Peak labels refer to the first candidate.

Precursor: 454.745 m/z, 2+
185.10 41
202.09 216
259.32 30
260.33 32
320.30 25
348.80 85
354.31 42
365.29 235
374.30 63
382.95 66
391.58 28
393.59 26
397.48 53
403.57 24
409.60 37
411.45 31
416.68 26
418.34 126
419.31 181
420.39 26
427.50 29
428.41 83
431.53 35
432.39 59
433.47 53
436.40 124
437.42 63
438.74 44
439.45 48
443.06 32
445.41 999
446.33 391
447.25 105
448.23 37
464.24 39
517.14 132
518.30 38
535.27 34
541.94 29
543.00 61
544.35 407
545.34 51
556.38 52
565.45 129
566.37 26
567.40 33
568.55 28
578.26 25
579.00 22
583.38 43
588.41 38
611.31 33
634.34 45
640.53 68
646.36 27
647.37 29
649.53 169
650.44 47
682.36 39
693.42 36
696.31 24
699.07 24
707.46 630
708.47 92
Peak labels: 260.33 = y2 +LK; 374.30 = y3 +N; 445.41 = y4 +A; 544.35 = y5 +V; 707.46 = y6 +Y; 202.09 = b2 +SN; 365.29 = b3 +Y; 464.24 = b4 +V; 535.27 = b5 +A; 649.53 = b6 +N; 428.41 = y4-NH3; 185.10 = b2-NH3; 517.14 = b5-H2O; 545.34 = y5 iso1; 650.44 = b6 iso1; 708.47 = y6 iso1
Interpretation: SNYVANLK
Confidence: 99%
Modified residues: none; Chemical formula: C40H65N11O13; Monoisotopic mass: 907.4763 Da; Share of listed intensity explained: 55%; Bond coverage: 5 of 7; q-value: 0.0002; Order not shown by the fragments: S1-N2, L7-K8

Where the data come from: Organism of origin: Magallana gigas. Recorded for this sample: material: gill mitochondria; extract: phosphoprotein-enriched mitochondrial proteins. The proteins underwent trypsin digestion. Low-resolution MS/MS; allow 0.5 m/z on fragment masses.